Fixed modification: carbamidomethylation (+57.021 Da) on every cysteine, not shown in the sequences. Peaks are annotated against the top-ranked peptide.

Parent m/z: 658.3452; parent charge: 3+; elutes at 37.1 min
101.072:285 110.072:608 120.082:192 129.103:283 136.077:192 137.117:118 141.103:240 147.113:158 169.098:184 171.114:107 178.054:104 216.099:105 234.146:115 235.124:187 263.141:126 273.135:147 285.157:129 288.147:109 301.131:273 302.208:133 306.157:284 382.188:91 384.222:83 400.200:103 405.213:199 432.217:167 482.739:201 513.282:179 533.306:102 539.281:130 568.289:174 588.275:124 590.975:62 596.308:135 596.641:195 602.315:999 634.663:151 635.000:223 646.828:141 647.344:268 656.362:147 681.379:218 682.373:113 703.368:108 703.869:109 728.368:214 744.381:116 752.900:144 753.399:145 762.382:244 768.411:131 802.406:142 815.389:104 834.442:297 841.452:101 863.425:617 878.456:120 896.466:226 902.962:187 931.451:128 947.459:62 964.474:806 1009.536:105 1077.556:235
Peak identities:
* 101.072 = imm Q
* 110.072 = imm H
* 129.103 = y1-H2O
* 136.077 = imm Y
* 141.103 = a2
* 147.113 = y1
* 169.098 = b2
* 216.099 = internal-SQ
* 234.146 = y2
* 263.141 = internal-YV
* 273.135 = internal-HY-CO
* 288.147 = b3-H2O
* 301.131 = internal-HY
* 306.157 = b3
* 400.200 = internal-HYV
* 405.213 = y4
* 432.217 = y8 2+
* 482.739 = y9 2+
* 513.282 = internal-HYVL
* 533.306 = y5
* 539.281 = y10 2+
* 568.289 = b5
* 602.315 = y16 3+
* 634.663 = y17 3+
* 635.000 = y17 3+ isotope
* 646.828 = y12 2+
* 647.344 = y6
* 681.379 = b6
* 703.368 = y13 2+
* 703.869 = y13 2+ isotope
* 752.900 = y14 2+
* 753.399 = y14 2+ isotope
* 762.382 = y7
* 768.411 = b7
* 834.442 = y15 2+
* 863.425 = y8
* 878.456 = b8-H2O
* 896.466 = b8
* 902.962 = y16 2+
* 964.474 = y9
* 1077.556 = y10
Best match: APHYVLSQLTTDNKGNSK
Chance of being right: 0.99
Mods: none; Elemental formula: C85H137N25O29; Theoretical neutral mass: 1972.0014 Da; Precursor error: +6.3 ppm; Intensity explained: 77%; Bond coverage: 16 of 17; From protein: Nuclear factor of activated T-cells 5 (NFAT5, O94916); Taxon: Homo sapiens; Measured neutral mass: 1972.014 Da

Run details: The sample under study is from Homo sapiens. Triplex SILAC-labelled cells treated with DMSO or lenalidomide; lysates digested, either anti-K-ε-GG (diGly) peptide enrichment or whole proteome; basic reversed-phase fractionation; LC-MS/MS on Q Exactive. Experimental condition: extract: whole proteome; method: triplex SILAC (light/medium/heavy), basic reversed-phase fractionation, Q Exactive; silac mix: light DMSO, medium lenalidomide 1 uM, heavy lenalidomide 10 uM; fraction: 15. Peptides were produced with trypsin as the protease. The peptide ions were fragmented by HCD.